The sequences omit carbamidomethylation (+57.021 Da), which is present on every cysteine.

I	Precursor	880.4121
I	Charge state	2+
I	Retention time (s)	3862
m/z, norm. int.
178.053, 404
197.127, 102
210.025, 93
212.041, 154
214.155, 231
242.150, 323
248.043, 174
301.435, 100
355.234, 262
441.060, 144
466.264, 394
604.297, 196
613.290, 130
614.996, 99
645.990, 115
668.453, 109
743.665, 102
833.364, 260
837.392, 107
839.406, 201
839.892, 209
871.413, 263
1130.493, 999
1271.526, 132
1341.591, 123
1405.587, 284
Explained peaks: 604.297 y(6), 833.364 y(9), 1130.493 y(12), 1405.587 y(15), 242.150 b(2), 355.234 b(3), 1341.591 y(15)-CH4SO, 466.264 b(5)-NH3, 214.155 a(2), 871.413 parent-H2O++
Sequences that fit:
* QLIAGM(+15.99)PAEGGDGEAAEK: 90%
Modified residues: oxidation on M6
Calculated mass: 1758.8094 Da
Precursor error: +0.1 ppm
Cleavages seen: 5 of 17
Source protein: Replication factor C subunit 1 (RFC1, P38630)
Protein positions: 228-245
Organism: Saccharomyces cerevisiae
Residues whose order the peaks leave open: Q1-L2, A4-M6, P7-E9, G10-D12, G13-K18

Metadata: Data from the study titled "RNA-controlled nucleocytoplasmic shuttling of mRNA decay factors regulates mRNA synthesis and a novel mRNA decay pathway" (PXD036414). The sample derives from Saccharomyces cerevisiae. enzyme=trypsin. Instrument and fragmentation method: Q Exactive, HCD.